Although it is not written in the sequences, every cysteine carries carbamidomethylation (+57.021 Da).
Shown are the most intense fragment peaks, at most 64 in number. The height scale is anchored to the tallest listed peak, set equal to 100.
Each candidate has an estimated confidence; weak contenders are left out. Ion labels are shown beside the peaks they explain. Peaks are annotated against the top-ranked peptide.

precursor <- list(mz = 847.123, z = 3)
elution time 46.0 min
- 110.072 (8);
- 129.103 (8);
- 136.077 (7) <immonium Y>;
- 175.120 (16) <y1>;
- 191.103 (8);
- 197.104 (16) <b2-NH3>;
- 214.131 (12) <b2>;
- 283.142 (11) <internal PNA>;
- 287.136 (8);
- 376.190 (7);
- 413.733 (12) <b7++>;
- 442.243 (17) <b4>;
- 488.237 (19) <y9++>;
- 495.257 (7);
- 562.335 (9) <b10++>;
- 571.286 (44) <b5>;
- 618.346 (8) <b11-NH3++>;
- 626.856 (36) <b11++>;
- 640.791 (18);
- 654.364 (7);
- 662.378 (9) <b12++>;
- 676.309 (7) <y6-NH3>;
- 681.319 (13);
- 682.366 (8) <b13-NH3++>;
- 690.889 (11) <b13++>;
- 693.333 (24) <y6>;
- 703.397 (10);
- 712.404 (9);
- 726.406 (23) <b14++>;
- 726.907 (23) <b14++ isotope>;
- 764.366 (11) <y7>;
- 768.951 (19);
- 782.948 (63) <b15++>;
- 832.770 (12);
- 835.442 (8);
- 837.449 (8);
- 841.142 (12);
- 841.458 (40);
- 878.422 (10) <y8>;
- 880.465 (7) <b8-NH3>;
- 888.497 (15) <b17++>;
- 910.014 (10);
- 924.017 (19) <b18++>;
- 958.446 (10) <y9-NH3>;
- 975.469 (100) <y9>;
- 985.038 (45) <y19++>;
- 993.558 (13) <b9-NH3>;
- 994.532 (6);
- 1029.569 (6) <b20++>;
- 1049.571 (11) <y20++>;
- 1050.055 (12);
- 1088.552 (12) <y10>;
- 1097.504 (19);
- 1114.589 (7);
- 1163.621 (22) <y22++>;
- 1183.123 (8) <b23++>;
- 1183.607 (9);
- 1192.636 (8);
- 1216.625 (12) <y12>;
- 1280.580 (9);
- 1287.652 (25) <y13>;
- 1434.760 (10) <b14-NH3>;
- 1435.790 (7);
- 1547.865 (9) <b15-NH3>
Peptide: GRVEEVRALLEAGALPNAPNSYGR (confidence 0.99)
Theoretical neutral mass: 2538.3303 Da | Share of listed intensity explained: 71%

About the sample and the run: The sample was obtained from Homo sapiens. Proteins were cut into peptides with trypsin. Fragmentation mode: HCD.